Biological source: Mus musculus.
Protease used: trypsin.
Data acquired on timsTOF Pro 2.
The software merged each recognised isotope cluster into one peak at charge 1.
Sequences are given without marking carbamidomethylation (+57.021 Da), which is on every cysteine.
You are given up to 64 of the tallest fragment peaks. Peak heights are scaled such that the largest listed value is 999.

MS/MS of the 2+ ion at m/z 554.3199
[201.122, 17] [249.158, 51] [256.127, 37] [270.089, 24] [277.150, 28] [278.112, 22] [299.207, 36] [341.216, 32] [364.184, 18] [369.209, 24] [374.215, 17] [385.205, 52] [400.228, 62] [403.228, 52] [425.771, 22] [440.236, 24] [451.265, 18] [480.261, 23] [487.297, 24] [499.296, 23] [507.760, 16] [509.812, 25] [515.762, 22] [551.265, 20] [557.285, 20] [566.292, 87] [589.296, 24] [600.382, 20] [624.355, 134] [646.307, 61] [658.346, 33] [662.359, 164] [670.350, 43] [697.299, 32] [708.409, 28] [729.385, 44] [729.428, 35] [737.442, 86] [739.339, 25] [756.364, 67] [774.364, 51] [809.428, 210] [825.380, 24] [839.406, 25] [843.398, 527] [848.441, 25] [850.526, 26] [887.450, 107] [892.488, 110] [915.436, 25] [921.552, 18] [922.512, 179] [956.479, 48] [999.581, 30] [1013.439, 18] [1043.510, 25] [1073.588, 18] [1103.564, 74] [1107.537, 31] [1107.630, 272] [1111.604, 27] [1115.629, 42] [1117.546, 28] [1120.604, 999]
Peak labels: 400.23 y(3); 499.30 y(4); 662.36 y(5); 809.43 y(6); 922.51 y(7); 299.21 b(3); 708.41 b(6); 403.23 b(7) 2+; 1107.63 precursor
Possible sequences:
1. GKLFYVPQR (confidence 99%)
Modified residues: none
Calculated monoisotopic mass: 1106.6237 Da
Share of listed intensity explained: 23%
Bonds covered: 6 of 8
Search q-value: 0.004
Species: Mus musculus
Stretches of unproven order: G1-K2, Q8-R9